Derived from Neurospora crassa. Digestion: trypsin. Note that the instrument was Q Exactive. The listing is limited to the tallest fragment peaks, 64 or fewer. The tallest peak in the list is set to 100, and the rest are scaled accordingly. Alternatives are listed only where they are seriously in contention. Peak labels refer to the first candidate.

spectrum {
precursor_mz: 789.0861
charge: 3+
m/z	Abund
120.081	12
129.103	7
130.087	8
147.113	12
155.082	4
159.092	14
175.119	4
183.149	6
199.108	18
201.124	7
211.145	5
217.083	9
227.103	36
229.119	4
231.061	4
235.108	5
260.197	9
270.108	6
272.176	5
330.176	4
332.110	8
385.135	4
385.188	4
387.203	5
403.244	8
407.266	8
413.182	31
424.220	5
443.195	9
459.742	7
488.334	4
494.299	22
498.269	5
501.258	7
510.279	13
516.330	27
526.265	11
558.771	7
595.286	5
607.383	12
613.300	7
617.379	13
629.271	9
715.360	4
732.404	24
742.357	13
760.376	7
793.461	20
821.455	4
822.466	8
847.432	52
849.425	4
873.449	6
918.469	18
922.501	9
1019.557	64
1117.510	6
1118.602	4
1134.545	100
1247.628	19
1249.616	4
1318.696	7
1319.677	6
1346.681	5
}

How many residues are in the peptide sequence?
It has 20 residues.

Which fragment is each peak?
b2-NH3^2	120.081
y1-H2O	129.103
y1-NH3	130.087
y1	147.113
Imm-W	159.092
int(PE-CO)	199.108
int(LS)	201.124
int(TD)	217.083
int(PE)	227.103
int(DL)	229.119
int(DD)	231.061
int(SF)	235.108
y2	260.197
int(TDD)	332.110
int(WLS)	387.203
b3	403.244
y3	407.266
int(PEW)	413.182
b7^2	424.220
b8^2	459.742
a4	488.334
y4	494.299
b9-H2O^2	501.258
y8^2	510.279
b4	516.330
int(PEWL)	526.265
b10-H2O^2	558.771
y5	607.383
int(PEWLS)	613.300
b5	617.379
b6	732.404
y6	793.461
b7	847.432
b8	918.469
y7	922.501
y8	1019.557
b10-NH3	1117.510
b10	1134.545
b11	1247.628

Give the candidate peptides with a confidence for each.
1) RVFITDDATDLVPEWLSFIK	99%

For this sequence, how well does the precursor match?
0.0 ppm, based on a calculated m/z of 789.0861.